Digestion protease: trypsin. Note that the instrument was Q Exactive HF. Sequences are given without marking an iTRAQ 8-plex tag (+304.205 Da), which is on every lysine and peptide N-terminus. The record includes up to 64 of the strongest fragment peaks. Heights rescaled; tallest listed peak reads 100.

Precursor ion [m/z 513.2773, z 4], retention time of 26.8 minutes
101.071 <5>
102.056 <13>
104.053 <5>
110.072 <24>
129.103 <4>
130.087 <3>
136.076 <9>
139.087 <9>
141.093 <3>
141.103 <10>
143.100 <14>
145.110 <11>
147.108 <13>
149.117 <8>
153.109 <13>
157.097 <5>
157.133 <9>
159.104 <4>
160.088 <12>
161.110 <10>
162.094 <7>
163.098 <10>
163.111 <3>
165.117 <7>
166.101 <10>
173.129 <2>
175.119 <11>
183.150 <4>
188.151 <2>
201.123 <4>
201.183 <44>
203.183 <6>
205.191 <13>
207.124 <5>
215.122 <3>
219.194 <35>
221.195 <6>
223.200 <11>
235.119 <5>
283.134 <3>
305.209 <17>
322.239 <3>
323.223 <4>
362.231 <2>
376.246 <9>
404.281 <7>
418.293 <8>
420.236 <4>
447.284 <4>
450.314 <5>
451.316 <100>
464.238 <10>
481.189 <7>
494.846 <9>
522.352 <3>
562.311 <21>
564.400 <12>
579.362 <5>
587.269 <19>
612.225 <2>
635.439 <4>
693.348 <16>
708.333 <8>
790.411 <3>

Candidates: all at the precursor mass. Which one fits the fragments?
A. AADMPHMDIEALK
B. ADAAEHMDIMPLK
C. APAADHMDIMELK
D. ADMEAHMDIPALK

Option A, AADMPHMDIEALK.

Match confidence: 0.99
Labelled peaks: y1 +K = 451.32; y2 +L = 564.40; y3 +A = 635.44; b1 +A = 376.25; b2 +A = 447.28; b3 +D = 562.31; b4 +M = 693.35; b5 +P = 790.41; b6 2+ +H = 464.24; b8 2+ +MD = 587.27; b10 2+ +IE = 708.33; E immonium = 102.06; M immonium = 104.05; H immonium = 110.07; tag ion = 305.21